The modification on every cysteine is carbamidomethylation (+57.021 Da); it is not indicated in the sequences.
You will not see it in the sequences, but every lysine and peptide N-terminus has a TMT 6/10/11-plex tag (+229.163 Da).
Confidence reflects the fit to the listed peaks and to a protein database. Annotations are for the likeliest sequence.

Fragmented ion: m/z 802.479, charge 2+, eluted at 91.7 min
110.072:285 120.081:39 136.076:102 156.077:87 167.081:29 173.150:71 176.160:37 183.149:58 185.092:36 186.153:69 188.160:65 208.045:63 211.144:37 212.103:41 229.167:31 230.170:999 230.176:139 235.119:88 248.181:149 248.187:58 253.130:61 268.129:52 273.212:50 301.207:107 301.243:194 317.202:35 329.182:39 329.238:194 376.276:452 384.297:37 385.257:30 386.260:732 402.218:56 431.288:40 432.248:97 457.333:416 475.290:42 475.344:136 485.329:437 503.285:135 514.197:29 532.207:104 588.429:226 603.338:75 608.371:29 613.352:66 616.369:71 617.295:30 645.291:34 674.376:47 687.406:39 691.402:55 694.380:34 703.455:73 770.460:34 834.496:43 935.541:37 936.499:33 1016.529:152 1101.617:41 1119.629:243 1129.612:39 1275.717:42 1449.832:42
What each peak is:
376.28 y1
475.34 y2
588.43 y3
703.46 y4
834.50 y5
935.54 y6
1119.63 y8
1275.72 y10
329.24 b1
386.26 b2
485.33 b3
770.46 b6
1016.53 b8
1129.61 b9
1101.62 y8-H2O
301.24 a1
457.33 a3
167.08 PS-H2O internal
185.09 PS internal
532.21 PSTMD internal
645.29 PSTMDL internal
230.17 intact tag
Top hit: VGVPSTMDLVK
Est. probability: 99%
Modified residues: only the fixed ones | Share of listed intensity explained: 63% | Cleavages seen: 9 of 10 | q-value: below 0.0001 | Protein match: ATP-dependent RNA helicase DDX50 (DDX50, Q9BQ39) | Residues: 514-524 | Species: Homo sapiens | Observed mass: 1602.943 Da

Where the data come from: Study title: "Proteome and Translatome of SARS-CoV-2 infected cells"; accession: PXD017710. Sample from Homo sapiens. The peptides result from digestion with trypsin. Acquisition details: instrument Q Exactive HF, fragmentation HCD.